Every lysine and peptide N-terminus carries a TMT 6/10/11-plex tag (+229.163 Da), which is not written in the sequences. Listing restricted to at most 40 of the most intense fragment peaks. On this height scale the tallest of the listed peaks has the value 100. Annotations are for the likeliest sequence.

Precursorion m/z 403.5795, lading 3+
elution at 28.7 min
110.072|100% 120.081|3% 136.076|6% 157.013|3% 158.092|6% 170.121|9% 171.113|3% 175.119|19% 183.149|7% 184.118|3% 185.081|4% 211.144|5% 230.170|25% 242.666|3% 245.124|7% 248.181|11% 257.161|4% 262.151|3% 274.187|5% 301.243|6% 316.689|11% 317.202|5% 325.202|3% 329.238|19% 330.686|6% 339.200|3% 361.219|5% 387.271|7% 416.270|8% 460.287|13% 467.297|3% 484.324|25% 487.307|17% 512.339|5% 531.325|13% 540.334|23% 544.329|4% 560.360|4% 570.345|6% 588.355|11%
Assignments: {"175.119": "y(1)", "274.187": "y(2)", "387.271": "y(3)", "484.324": "y(4)", "242.666": "y(4)++", "317.202": "b(1)", "416.270": "b(2)", "487.307": "b(3)", "588.355": "b(4)", "158.092": "y(1)-NH3", "257.161": "y(2)-NH3", "467.297": "y(4)-NH3", "570.345": "b(4)-H2O", "560.360": "a(4)", "171.113": "VA internal", "183.149": "PI-CO internal", "211.144": "PI internal", "110.072": "immonium H", "230.170": "tag ion"}
Possible peptides:
  SVATHPIVR, 99%
Modifications: only the fixed ones | Molecular formula: C51[13C]4H94N15[15N]O14 | Theoretical neutral mass: 1207.7240 Da | Error: -6.1 ppm | Matched intensity: 62% | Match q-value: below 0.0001 | From protein: Supervillin (SVIL, A0A3Q2H421) | Location: 747-755 | Measured neutral mass: 1207.717 Da | Stretches of unproven order: none

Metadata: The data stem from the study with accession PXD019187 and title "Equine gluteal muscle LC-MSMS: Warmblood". The sample was prepared from Equus caballus. Enzyme used for proteolysis: trypsin. The mass spectrometer was Q Exactive HF.